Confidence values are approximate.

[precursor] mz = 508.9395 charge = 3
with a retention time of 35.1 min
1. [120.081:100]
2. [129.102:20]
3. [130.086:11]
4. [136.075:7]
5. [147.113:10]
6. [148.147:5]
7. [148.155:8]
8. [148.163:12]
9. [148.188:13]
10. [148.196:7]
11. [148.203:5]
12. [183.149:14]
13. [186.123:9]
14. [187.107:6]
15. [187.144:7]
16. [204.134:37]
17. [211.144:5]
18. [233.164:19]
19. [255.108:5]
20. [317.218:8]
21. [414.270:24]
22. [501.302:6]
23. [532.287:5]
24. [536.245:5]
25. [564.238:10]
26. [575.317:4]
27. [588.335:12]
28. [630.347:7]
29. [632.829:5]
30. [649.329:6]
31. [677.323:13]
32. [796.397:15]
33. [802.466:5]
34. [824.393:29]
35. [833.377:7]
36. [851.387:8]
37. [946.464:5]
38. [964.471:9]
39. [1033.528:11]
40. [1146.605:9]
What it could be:
1) FLDRYEISSPIGK | very strong
Modified residues: none; Formula: C70H109N17O21; Error: -1.1 ppm; Intensity explained: 71%; Bond coverage: 10 of 12; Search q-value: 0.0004; Neutral mass: 1523.797 Da; Order taken from the database: F1-L2, Y5-E6
Labelled peaks:
120.081  imm(F)
204.134  y2
824.393  b6
414.270  y4
129.102  y1-H2O
233.164  a2
796.397  a6
183.149  internal PI-CO
588.335  y6
130.086  y1-NH3
147.113  y1
564.238  internal DRYE
186.123  y2-H2O
317.218  y3
136.075  imm(Y)
501.302  y5
187.107  y2-NH3
532.287  b4
211.144  internal PI
632.829  y11 2+
575.317  y10 2+

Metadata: Digestion of the proteins employed trypsin. Acquired on Orbitrap Fusion.